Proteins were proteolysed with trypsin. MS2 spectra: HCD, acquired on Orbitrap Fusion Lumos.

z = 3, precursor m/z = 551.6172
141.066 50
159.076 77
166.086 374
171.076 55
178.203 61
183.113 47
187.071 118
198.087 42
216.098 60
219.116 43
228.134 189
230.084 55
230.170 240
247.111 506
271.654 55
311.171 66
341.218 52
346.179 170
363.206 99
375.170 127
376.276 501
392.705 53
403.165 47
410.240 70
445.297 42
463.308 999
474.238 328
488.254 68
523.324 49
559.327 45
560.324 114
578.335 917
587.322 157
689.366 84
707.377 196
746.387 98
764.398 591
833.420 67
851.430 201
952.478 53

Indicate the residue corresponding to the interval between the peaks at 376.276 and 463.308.
Observed 87.032, residue mass 87.032, matched to serine (S).

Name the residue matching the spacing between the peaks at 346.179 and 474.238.
The residue mass of glutamine (Q) is 128.059, which matches the gap of 128.059.

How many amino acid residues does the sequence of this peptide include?
The peptide has 13 residues.

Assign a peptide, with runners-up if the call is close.
VM(+15.99)VQINTSGEDSK(+229.16) 99%

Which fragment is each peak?
y1 = 376.276, y2 = 463.308, y3 = 578.335, y4 = 707.377, y5 = 764.398, y6 = 851.430, y7 = 952.478, b2 = 247.111, b3 = 346.179, b4 = 474.238, b5 = 587.322, y2-H2O = 445.297, y3-H2O = 560.324, y4-H2O = 689.366, y5-H2O = 746.387, y6-H2O = 833.420, b2-CH4SO = 183.113, b4-CH4SO = 410.240, b5-CH4SO = 523.324, a2 = 219.116, a5 = 559.327, int(GE-CO) = 159.076, int(GE) = 187.071, int(NT-H2O) = 198.087, int(NT) = 216.098, int(VQ) = 228.134, int(VQI) = 341.218, int(M(+15.99)VQ) = 375.170, int(M(+15.99)VQI) = 488.254, tag ion = 230.170

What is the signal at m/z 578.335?
m/z 578.335 is y3: the last 3 residues (DSK), charge 1+.

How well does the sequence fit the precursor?
theoretical_mz=551.6169; error=+0.5 ppm.

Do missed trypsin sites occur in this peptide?
Zero missed sites.

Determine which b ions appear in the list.
b2, b3, b4 and b5.